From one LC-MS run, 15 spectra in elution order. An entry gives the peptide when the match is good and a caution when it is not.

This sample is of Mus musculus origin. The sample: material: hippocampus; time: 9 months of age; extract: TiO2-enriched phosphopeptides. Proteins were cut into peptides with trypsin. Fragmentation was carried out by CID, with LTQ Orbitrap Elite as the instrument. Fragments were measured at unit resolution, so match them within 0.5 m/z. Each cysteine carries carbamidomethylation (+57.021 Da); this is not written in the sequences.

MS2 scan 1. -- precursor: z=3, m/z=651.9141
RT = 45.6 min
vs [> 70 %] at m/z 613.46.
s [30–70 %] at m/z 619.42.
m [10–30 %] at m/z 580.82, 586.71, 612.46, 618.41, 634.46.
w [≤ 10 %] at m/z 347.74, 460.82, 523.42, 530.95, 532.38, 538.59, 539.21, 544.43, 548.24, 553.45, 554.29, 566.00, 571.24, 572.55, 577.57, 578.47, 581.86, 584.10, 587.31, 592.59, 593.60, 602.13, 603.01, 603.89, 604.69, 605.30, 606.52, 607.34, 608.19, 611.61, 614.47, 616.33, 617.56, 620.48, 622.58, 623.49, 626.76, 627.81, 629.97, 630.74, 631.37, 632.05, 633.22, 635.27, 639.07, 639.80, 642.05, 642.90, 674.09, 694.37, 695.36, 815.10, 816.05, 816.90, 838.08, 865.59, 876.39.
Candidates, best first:
1. S(+79.97)DDS(+79.97)KSSS(+79.97)PEPVTHLK [speculative, 35%]
2. S(+79.97)DDSKSS(+79.97)S(+79.97)PEPVTHLK [speculative, 25%]
3. SDDS(+79.97)KSS(+79.97)S(+79.97)PEPVTHLK [speculative, 15%]
4. S(+79.97)DDSKS(+79.97)SS(+79.97)PEPVTHLK [speculative, 5%]
The fragments leave the site open.
Peak annotations for the first candidate: 619.42 parent-H3PO4 3+; 694.37 y(6)

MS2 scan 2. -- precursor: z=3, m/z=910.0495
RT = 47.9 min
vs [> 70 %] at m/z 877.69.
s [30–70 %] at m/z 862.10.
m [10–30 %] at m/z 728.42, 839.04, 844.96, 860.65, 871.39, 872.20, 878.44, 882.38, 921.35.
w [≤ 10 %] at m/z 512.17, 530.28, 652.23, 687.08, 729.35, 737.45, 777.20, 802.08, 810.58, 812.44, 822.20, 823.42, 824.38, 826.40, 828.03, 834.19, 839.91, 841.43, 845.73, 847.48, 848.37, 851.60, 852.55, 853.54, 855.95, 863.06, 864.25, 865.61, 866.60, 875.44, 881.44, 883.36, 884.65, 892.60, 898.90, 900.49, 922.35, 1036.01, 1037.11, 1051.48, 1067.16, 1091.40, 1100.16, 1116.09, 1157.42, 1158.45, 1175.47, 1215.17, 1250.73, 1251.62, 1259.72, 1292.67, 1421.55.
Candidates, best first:
1. DIATEKPGS(+79.97)PVKST(+79.97)PAS(+79.97)PVQS(+79.97)PSK [tentative, 45%]
2. DIATEKPGS(+79.97)PVKS(+79.97)TPAS(+79.97)PVQS(+79.97)PSK [speculative, 25%]
3. DIATEKPGS(+79.97)PVKST(+79.97)PAS(+79.97)PVQSPS(+79.97)K [speculative, 15%]
4. DIATEKPGS(+79.97)PVKS(+79.97)TPAS(+79.97)PVQSPS(+79.97)K [speculative, 10%]
The fragments leave the site open.
Peak annotations for the first candidate: 728.42 y(13)-H3PO4 2+; 737.45 b(14)-H3PO4 2+ or b(7)-H2O; 812.44 b(8); 875.44 y(15) 2+; 877.69 parent-H3PO4 3+; 881.44 b(9)-H3PO4; 1036.01 y(18) 2+; 1067.16 b(20)-H3PO4 2+; 1100.16 y(19) 2+; 1157.42 y(10); 1175.47 b(11); 1215.17 y(21) 2+; 1250.73 y(22) 2+; 1292.67 b(13)-H3PO4

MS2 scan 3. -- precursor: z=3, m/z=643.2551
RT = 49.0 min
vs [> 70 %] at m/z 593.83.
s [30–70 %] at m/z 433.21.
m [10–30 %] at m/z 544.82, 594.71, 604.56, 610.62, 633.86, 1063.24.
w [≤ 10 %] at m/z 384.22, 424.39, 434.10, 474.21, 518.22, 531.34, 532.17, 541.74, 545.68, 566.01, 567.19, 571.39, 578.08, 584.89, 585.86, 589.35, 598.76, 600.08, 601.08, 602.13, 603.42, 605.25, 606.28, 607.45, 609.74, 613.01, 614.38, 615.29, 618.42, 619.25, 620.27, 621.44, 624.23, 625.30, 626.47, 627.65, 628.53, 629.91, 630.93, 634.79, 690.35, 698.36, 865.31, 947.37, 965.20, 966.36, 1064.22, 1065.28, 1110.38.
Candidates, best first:
1. TS(+79.97)SKESS(+79.97)PVPS(+79.97)PTLDR [speculative, 20%]
2. TSS(+79.97)KESS(+79.97)PVPS(+79.97)PTLDR [speculative, 15%]
3. T(+79.97)SSKESS(+79.97)PVPS(+79.97)PTLDR [speculative, 10%]
The fragments leave the site open.
Peak annotations for the first candidate: 433.21 y(7) 2+; 610.62 parent-H3PO4 3+; 865.31 y(7); 1063.24 b(9); 1064.22 b(9) isotope

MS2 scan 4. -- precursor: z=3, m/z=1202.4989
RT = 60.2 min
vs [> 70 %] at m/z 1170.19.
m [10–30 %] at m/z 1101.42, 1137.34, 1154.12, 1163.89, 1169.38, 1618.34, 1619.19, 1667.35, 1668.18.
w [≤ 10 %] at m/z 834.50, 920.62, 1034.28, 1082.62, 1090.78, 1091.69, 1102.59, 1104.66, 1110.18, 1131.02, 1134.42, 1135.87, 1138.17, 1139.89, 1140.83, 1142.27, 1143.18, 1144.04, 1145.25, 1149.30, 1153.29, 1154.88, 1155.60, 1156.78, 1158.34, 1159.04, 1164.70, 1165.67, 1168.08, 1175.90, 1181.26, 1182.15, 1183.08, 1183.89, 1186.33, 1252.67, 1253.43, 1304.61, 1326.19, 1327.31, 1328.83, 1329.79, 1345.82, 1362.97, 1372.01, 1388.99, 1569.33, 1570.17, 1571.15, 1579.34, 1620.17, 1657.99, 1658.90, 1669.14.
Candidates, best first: unknown

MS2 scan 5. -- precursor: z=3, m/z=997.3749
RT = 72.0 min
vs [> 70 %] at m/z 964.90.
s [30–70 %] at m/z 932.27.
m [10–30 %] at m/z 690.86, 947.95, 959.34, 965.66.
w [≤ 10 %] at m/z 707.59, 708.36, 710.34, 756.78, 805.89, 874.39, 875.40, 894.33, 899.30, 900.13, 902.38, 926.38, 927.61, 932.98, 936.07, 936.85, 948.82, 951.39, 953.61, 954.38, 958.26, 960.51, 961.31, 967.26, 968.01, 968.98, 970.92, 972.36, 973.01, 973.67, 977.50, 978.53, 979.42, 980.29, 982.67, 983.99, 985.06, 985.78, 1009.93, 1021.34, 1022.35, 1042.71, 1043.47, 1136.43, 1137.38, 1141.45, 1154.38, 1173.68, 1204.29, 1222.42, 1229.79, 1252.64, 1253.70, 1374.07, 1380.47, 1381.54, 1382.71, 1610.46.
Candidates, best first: no reliable match

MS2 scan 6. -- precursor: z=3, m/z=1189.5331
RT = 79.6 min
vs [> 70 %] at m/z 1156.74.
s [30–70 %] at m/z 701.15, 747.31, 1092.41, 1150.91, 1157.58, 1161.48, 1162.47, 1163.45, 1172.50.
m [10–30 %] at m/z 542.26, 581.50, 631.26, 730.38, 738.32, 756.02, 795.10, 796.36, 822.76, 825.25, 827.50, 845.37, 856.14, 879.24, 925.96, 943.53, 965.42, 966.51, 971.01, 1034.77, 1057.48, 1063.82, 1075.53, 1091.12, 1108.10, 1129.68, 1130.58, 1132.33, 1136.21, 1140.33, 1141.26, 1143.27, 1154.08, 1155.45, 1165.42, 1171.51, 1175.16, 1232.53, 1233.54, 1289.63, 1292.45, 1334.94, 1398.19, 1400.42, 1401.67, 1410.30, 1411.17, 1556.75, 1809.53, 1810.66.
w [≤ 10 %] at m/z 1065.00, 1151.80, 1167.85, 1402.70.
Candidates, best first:
1. AGNLYDIS(+79.97)EDNS(+79.97)LQELDQPAAPVAVSSNASTTK isolated at M+1 [fair, 80%]
2. AGNLY(+79.97)DISEDNS(+79.97)LQELDQPAAPVAVSSNASTTK isolated at M+1 [speculative, 5%]
The fragments leave the site open.
Peak annotations for the first candidate: 581.50 y(12) 2+; 701.15 y(15) 2+; 747.31 b(7); 795.10 y(8); 822.76 y(17) 2+; 879.24 y(18) 2+; 943.53 y(19) 2+; 965.42 y(10); 966.51 y(10) isotope; 1063.82 y(21) 2+; 1132.33 b(19) 2+; 1140.33 b(10)-H2O; 1141.26 b(10)-H2O isotope; 1154.08 b(21)-H3PO4 2+; 1155.45 y(23)-H3PO4 2+; 1156.74 parent-H3PO4 3+; 1161.48 y(12); 1162.47 y(12) isotope; 1167.85 b(20) 2+; 1232.53 y(13); 1233.54 y(13) isotope; 1410.30 y(26) 2+; 1556.75 y(29)-H3PO4 2+ or b(29)-H2O 2+; 1809.53 b(15); 1810.66 b(15) isotope

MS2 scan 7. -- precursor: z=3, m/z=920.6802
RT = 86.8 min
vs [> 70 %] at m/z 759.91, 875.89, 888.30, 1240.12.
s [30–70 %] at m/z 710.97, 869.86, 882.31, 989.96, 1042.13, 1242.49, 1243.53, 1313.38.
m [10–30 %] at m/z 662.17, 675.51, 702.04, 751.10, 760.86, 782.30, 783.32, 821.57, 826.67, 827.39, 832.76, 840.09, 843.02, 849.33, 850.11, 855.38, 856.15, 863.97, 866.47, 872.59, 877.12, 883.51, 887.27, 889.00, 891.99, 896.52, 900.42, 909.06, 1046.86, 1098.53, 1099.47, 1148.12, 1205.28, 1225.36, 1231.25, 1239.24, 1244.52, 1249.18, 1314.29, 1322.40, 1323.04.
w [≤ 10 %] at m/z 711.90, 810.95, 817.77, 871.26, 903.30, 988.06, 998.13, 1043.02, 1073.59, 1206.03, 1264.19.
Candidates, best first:
1. EKEPAEGNES(+79.97)S(+79.97)EAPS(+79.97)PVNAMNSFV [tentative, 55%]
Peak annotations: 675.51 b(12)-H3PO4 2+; 710.97 b(13)-H3PO4 2+; 759.91 b(13) 2+; 782.30 y(7); 783.32 y(7) isotope; 843.02 b(15)-H3PO4 2+; 855.38 b(8); 888.30 parent-H3PO4 3+; 891.99 b(15) 2+; 989.96 b(17) 2+; 998.13 b(18)-H3PO4 2+; 1046.86 b(18) 2+; 1148.12 b(20) 2+; 1242.49 y(11); 1243.53 y(11) isotope

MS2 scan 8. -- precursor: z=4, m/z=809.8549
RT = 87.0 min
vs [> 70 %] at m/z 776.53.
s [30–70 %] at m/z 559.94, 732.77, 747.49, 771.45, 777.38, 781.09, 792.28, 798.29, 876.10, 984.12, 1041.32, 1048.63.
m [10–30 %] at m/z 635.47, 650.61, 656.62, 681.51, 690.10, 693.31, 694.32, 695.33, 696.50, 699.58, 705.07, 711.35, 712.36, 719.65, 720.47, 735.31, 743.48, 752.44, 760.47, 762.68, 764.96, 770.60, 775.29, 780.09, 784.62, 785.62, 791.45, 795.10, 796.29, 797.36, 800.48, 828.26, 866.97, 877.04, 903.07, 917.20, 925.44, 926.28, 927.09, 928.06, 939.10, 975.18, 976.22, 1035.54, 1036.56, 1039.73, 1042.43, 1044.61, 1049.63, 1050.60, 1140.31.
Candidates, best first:
1. QDS(+79.97)DSDVVDVEDTEQDFIGEDHPVVIPR isolated at M+1 [tentative, 45%]
2. QDSDS(+79.97)DVVDVEDTEQDFIGEDHPVVIPR isolated at M+1 [tentative, 40%]
The fragments leave the site open.
Peak annotations for the first candidate: 559.94 y(10) 2+; 732.77 y(19) 3+; 747.49 y(13) 2+; 828.26 b(8)-H3PO4; 876.10 y(15) 2+; 926.28 b(8); 927.09 b(8) isotope; 984.12 y(17) 2+; 1041.32 b(9); 1048.63 y(18) 2+; 1140.31 b(10)

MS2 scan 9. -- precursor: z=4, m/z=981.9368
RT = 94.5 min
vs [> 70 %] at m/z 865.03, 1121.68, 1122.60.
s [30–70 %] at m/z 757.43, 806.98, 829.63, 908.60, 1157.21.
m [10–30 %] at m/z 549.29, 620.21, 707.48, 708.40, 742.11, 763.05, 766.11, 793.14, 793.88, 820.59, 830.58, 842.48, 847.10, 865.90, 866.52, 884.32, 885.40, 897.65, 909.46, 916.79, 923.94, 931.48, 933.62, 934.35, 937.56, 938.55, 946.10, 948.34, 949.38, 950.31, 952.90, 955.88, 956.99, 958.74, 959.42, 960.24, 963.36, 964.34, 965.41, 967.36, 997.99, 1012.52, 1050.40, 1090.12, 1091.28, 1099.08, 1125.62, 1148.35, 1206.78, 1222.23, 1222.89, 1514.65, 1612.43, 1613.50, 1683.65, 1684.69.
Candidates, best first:
1. LAS(+79.97)PS(+79.97)GSTSS(+79.97)GLEVVAPEVTSAPVSGPGILDDSATICR [speculative, 25%]
2. LAS(+79.97)PSGS(+79.97)TSS(+79.97)GLEVVAPEVTSAPVSGPGILDDSATICR [speculative, 25%]
3. LAS(+79.97)PSGSTS(+79.97)S(+79.97)GLEVVAPEVTSAPVSGPGILDDSATICR [speculative, 10%]
4. LAS(+79.97)PSGST(+79.97)SS(+79.97)GLEVVAPEVTSAPVSGPGILDDSATICR [speculative, 10%]
The fragments leave the site open.
Peak annotations for the first candidate: 549.29 y(4); 620.21 y(5); 707.48 y(6); 757.43 b(14) 2+; 806.98 b(15) 2+; 829.63 y(16) 2+; 865.03 y(17) 2+; 908.60 y(18) 2+; 937.56 y(8); 938.55 y(8) isotope; 948.34 b(9); 955.88 b(19)-H3PO4 2+; 1050.40 y(9) or b(21)-H3PO4 2+; 1090.12 b(21)-H2O 2+; 1099.08 b(21) 2+; 1121.68 y(22) 2+; 1125.62 b(22)-H2O 2+; 1157.21 y(23) 2+; 1206.78 y(24) 2+; 1514.65 b(15)-H3PO4; 1683.65 b(16); 1684.69 b(16) isotope

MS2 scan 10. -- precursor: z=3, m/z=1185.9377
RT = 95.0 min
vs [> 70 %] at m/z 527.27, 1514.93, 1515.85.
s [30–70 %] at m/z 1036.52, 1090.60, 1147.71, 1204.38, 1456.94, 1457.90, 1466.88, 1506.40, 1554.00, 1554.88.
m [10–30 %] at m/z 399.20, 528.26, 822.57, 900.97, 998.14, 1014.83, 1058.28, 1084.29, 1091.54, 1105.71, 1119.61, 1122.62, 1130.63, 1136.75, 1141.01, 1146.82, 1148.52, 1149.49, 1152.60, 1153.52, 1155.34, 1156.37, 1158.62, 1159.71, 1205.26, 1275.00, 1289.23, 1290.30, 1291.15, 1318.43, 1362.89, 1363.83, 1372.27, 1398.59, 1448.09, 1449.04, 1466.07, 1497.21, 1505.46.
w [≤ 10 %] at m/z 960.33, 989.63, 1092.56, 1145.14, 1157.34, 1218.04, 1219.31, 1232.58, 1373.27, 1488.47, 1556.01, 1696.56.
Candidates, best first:
1. N(+0.98)GIYPLTAFGLPRPQQPQQEEVTS(+79.97)PVVPPSVK isolated at M+1 [fair, 75%]
2. NGIYPLTAFGLPRPQQ(+0.98)PQQEEVTS(+79.97)PVVPPSVK isolated at M+1 [speculative, 5%]
3. NGIYPLTAFGLPRPQ(+0.98)QPQQEEVTS(+79.97)PVVPPSVK isolated at M+1 [speculative, 5%]
Peak annotations for the first candidate: 527.27 y(5); 822.57 y(8); 900.97 y(16) 2+; 989.63 y(9); 1036.52 y(28) 3+; 1090.60 y(10); 1091.54 y(10) isotope; 1130.63 b(11)-H2O; 1147.71 y(31) 3+; 1155.34 y(21)-H3PO4 2+ or y(20) 2+; 1204.38 y(21) 2+; 1289.23 y(23) 2+; 1318.43 b(24)-H3PO4 2+ or y(12); 1362.89 y(24) 2+; 1398.59 y(25) 2+; 1449.04 y(26) 2+; 1466.07 b(27)-H3PO4 2+; 1505.46 y(27) 2+; 1514.93 b(27) 2+; 1554.00 y(28) 2+

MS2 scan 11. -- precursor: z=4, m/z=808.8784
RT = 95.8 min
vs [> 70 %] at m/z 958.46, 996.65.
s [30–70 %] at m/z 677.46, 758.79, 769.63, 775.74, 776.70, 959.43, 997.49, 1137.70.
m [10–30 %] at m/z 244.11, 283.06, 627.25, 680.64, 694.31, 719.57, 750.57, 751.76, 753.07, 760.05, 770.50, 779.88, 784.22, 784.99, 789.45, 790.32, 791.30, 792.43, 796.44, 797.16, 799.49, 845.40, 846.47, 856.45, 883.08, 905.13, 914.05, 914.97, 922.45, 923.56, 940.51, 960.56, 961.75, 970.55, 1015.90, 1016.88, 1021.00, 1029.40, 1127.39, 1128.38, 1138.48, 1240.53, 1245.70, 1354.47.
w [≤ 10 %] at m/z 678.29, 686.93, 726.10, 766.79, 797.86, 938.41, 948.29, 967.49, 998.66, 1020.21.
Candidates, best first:
1. TPDSLIAFIPGQPS(+79.97)PIPEVSEESEEEEPK isolated at M+1 [tentative, 60%]
2. TPDSLIAFIPGQPSPIPEVS(+79.97)EESEEEEPK isolated at M+1 [speculative, 15%]
3. TPDSLIAFIPGQPSPIPEVSEES(+79.97)EEEEPK isolated at M+1 [speculative, 10%]
The fragments leave the site open.
Peak annotations for the first candidate: 244.11 y(2); 627.25 b(6); 753.07 b(14) 2+; 784.22 parent-H3PO4 4+; 845.40 b(8); 846.47 b(8) isotope; 940.51 b(9)-H2O; 948.29 y(16) 2+; 958.46 b(9); 959.43 b(9) isotope; 996.65 y(17) 2+; 1137.70 y(20) 2+; 1240.53 b(12)

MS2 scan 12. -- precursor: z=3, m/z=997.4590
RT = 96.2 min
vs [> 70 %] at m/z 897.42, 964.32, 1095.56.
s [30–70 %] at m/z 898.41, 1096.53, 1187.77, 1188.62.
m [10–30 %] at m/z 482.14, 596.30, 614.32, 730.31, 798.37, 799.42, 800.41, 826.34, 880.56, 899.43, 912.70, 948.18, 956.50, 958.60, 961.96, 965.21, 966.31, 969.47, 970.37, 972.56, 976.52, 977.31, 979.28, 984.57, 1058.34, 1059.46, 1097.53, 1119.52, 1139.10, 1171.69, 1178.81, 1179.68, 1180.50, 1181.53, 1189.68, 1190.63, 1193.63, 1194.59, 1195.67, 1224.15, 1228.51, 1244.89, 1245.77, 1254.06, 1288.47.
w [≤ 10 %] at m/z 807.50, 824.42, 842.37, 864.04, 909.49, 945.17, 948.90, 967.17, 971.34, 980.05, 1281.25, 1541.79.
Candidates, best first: none found

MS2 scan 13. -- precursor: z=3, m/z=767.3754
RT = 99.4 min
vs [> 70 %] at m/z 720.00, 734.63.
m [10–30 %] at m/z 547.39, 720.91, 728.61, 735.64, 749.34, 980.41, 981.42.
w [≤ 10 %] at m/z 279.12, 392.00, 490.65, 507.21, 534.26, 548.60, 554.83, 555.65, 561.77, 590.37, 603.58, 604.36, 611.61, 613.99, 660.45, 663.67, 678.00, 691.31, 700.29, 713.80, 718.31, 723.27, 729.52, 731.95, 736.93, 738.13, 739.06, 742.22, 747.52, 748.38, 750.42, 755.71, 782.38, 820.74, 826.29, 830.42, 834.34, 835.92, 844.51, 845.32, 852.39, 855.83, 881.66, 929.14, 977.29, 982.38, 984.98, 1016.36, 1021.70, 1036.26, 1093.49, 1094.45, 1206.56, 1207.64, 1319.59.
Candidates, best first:
1. TS(+79.97)PEDLQELLLPTPLEMHR isolated at M+1 [fair, 70%]
2. T(+79.97)SPEDLQELLLPTPLEMHR isolated at M+1 [speculative, 20%]
The fragments leave the site open.
Peak annotations for the first candidate: 547.39 y(9) 2+ or b(9) 2+; 554.83 b(10)-H3PO4 2+; 603.58 b(10) 2+ or y(10) 2+; 723.27 b(6); 734.63 parent-H3PO4 3+; 782.38 y(6); 834.34 b(7)-NH3; 980.41 y(8) or b(8)

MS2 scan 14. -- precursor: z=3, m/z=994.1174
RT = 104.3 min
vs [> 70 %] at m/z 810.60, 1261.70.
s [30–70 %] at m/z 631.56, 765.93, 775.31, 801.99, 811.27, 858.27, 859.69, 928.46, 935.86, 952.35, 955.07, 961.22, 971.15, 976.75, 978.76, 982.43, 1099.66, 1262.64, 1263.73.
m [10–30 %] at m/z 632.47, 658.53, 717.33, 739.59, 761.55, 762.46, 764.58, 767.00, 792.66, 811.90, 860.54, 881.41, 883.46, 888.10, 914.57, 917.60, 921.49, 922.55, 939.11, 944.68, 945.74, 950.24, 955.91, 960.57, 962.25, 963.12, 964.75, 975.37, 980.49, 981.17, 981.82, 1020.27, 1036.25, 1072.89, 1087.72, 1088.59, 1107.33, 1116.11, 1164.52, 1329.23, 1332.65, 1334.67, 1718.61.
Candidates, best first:
1. RLS(+79.97)LESEGAN(+0.98)EGAT(+79.97)AAPELSALEEAFR isolated at M+1 [tentative, 50%]
2. RLS(+79.97)LES(+79.97)EGANEGATAAPELSALEEAFR isolated at M+2 [speculative, 15%]
3. RLSLES(+79.97)EGANEGAT(+79.97)AAPELSALEEAFR isolated at M+2 [speculative, 10%]
4. RLS(+79.97)LESEGANEGAT(+79.97)AAPELSALEEAFR isolated at M+2 [speculative, 10%]
Peak annotations for the first candidate: 631.56 y(11) 2+; 764.58 y(6); 775.31 b(15)-H3PO4 2+; 792.66 y(14) 2+; 811.27 b(16)-H3PO4 2+; 859.69 b(16) 2+ or b(17)-H3PO4 2+; 921.49 y(17) 2+; 952.35 b(8); 961.22 parent-H3PO4 3+; 978.76 y(18) 2+; 980.49 b(19)-H3PO4 2+; 1072.89 b(20) 2+; 1099.66 b(21)-H2O 2+; 1107.33 y(21) 2+; 1116.11 b(22)-H3PO4 2+; 1164.52 y(10); 1261.70 y(11); 1262.64 y(11) isotope; 1332.65 y(12); 1718.61 b(16)

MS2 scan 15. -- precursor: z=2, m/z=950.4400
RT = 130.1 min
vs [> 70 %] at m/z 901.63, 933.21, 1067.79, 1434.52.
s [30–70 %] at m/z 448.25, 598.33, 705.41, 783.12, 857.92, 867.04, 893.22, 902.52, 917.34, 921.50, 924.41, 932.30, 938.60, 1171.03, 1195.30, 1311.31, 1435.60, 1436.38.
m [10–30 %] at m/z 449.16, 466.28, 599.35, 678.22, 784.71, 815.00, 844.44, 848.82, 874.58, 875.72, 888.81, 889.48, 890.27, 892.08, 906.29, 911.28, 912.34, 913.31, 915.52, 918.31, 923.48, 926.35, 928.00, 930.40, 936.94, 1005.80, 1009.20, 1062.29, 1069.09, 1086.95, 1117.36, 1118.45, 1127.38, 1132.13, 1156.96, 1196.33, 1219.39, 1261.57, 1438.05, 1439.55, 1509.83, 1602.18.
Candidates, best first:
1. PAPTVPAAPSS(+79.97)PDATSEPK [fair, 75%]
Peak annotations: 448.25 b(5)-H2O; 466.28 b(5); 598.33 y(11) 2+; 705.41 b(8); 844.44 y(8); 889.48 b(10); 901.63 parent-H3PO4 2+; 913.31 y(9)-H3PO4; 1195.30 y(11); 1196.33 y(11) isotope; 1434.52 y(14)